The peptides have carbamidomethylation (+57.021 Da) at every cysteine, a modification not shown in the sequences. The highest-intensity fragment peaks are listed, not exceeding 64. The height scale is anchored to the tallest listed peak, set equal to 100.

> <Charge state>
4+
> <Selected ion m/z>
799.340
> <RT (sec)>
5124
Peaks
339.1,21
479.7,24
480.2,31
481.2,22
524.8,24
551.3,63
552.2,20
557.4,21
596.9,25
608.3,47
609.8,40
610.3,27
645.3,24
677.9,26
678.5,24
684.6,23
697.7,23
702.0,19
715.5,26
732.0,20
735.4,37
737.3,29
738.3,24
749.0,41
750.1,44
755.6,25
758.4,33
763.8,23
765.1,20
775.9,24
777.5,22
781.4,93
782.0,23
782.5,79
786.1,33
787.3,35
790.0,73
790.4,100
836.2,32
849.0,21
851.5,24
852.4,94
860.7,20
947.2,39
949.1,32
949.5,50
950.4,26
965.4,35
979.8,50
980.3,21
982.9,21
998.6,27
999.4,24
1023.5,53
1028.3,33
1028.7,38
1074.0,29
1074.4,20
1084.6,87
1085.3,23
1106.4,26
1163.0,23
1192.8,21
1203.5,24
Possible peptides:
1) AGACSTCAGIVTSGTVDQSDGSFLDEDQM[+15.9949]AK | fairly confident, 90%
Mods: oxidation on M29
Chemical formula: C127H204N36O54S3
Matched intensity: 25%
Bond coverage: 12 of 30
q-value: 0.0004
From protein: Ferredoxin (AB1Y20_021597, A0AB34JKM0)
Neutral mass: 3193.331 Da
Identified fragments: 608.3 -> y5, 737.3 -> y6, 852.4 -> y7, 965.4 -> y8, 851.5 -> y15++, 979.8 -> y18++, 1023.5 -> y19++, 1074.0 -> y20++, 836.2 -> b9, 949.5 -> b10, 697.7 -> b15++, 998.6 -> b21++, 1163.0 -> b24-H2O++, 950.4 -> b10 isotope

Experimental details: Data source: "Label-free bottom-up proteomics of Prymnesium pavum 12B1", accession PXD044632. The biological source of the sample is Prymnesium parvum. Recorded for this sample: strain: 12B1; material: lyophilized cell pellet; extract: tryptic peptides (urea/SDS lysate). Peptides were produced with trypsin as the protease. Fragmentation was carried out by CID, with Orbitrap Fusion as the instrument. Expect fragment mass errors of up to 0.5 m/z.